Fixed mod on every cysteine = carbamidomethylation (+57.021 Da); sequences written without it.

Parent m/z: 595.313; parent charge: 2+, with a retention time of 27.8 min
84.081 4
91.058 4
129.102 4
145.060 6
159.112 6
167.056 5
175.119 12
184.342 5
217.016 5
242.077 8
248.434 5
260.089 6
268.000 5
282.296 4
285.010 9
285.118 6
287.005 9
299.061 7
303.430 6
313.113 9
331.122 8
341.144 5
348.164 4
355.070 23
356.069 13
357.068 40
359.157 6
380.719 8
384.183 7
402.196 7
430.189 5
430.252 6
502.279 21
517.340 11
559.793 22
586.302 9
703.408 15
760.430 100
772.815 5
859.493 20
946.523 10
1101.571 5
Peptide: AN[+0.9840]GSVGGEITKR
Confidence: 0.99
Modified residues: deamidation on N2
Calculated mass: 1188.6099 Da
Explained intensity: 63%
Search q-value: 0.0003
Observed mass: 1188.611 Da
Order not fixed by the main ion series: G7-E8, I9-K11
Peaks accounted for:
84.081 4 imm K-NH3
91.058 4 unknown
129.102 4 unknown
145.060 6 GS internal
159.112 6 unknown
167.056 5 unknown
175.119 12 y1
184.342 5 unknown
217.016 5 unknown
242.077 8 N[+0.9840]GS-H2O internal
248.434 5 unknown
260.089 6 N[+0.9840]GS internal
268.000 5 unknown
282.296 4 unknown
285.010 9 unknown
285.118 6 unknown
287.005 9 unknown
299.061 7 unknown
303.430 6 unknown
313.113 9 b4-H2O
331.122 8 b4
341.144 5 unknown
348.164 4 unknown
355.070 23 unknown
356.069 13 unknown
357.068 40 unknown
359.157 6 N[+0.9840]GSV internal
380.719 8 y7(2+)
384.183 7 unknown
402.196 7 a5
430.189 5 b5
430.252 6 y8(2+)
502.279 21 y10(2+)
517.340 11 y4
559.793 22 y11(2+)
586.302 9 precursor-H2O(2+)
703.408 15 y6
760.430 100 y7
772.815 5 unknown
859.493 20 y8
946.523 10 y9
1101.571 5 y11-NH3

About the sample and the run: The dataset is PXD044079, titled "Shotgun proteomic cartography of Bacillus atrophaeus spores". The sample was obtained from Bacillus atrophaeus ATCC 9372. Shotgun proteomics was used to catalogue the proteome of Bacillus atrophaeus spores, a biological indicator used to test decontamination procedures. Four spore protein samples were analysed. The digest was prepared with trypsin. The spectra were recorded on Q Exactive HF.